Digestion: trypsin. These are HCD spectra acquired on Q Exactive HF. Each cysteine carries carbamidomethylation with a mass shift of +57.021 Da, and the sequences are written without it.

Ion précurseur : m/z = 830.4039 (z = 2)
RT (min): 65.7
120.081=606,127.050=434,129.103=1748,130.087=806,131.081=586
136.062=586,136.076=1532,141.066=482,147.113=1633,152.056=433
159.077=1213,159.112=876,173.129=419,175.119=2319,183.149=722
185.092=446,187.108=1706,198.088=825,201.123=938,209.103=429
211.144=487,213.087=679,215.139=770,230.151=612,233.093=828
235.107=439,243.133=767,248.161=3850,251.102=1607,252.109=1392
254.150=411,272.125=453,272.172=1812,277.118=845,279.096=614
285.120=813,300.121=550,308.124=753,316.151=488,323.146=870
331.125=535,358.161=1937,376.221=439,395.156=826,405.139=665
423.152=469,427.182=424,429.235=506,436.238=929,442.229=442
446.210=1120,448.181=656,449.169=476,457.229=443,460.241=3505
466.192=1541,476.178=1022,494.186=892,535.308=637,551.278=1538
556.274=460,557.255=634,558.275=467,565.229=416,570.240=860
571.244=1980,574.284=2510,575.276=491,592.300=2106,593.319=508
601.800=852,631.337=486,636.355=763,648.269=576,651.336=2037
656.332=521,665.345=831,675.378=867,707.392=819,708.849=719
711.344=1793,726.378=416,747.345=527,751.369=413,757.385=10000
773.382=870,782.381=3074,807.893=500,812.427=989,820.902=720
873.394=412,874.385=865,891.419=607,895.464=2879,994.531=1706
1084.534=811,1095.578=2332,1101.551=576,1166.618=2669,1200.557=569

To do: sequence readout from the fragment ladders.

From precursor m/z 830.4039 and charge 2+, the neutral mass comes to 1658.793 Da.

Reading from the C-terminal end, the y series starts at water plus a proton (19.018):
y1 147.113: +128.095 = K
y2 248.161: +101.048 = T
y4 460.241: +212.080 = a gap (could be D + P, in either order)
y5 574.284: +114.043 = N
y6 711.344: +137.060 = H
y7 782.381: +71.037 = A
y8 895.464: +113.083 = L/I
y9 994.531: +99.067 = V
y10 1095.578: +101.047 = T
y11 1166.618: +71.040 = A
The whole peptide (MH+) lies 493.18 above the last y ion, matching an unassigned stretch

b-ion ladder, read starting at the N-terminus, from a single proton (1.007):
b2 159.077: +158.070 = a gap (could be A + S, or G + T, in either order)
b4 331.125: +172.048 = a gap (could be D + G, in either order)
b5 494.186: +163.061 = Y
b6 565.229: +71.043 = A
b? 1200.557: +635.328 = an unassigned stretch

The steps fix [gap 158.070][gap 172.048]YATVLAHN[gap 212.080]TK, where a mass stands for residues that they leave open. L = Leu or Ile.

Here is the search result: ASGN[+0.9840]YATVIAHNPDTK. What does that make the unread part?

- AS: calculated 158.069, observed 158.070
- GN[+0.9840]: calculated 172.048, observed 172.048
- PD: calculated 212.080, observed 212.080
Whole peptide: calculated 1658.790 Da, measured 1658.793.

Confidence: confident, 99%
Assigned peaks: 129.10 [y1-H2O]; 130.09 [y1-NH3]; 131.08 [a2]; 136.08 [Imm-Y]; 141.07 [b2-H2O]; 147.11 [y1]; 159.08 [b2]; 198.09 [b3-H2O]; 230.15 [y2-H2O]; 248.16 [y2]; 323.15 [AHN internal]; 331.13 [b4]; 423.15 [SGN[+0.9840]Y internal]; 442.23 [y4-H2O]; 460.24 [y4]; 466.19 [a5]; 476.18 [b5-H2O]; 494.19 [b5]; 556.27 [y5-H2O]; 557.26 [y5-NH3]; 565.23 [b6]; 574.28 [y5]; 648.27 [b7-H2O]; 665.35 [y12^2+]; 711.34 [y6]; 751.37 [y14^2+]; 782.38 [y7]; 895.46 [y8]; 994.53 [y9]; 1095.58 [y10]; 1166.62 [y11]; 1200.56 [b12]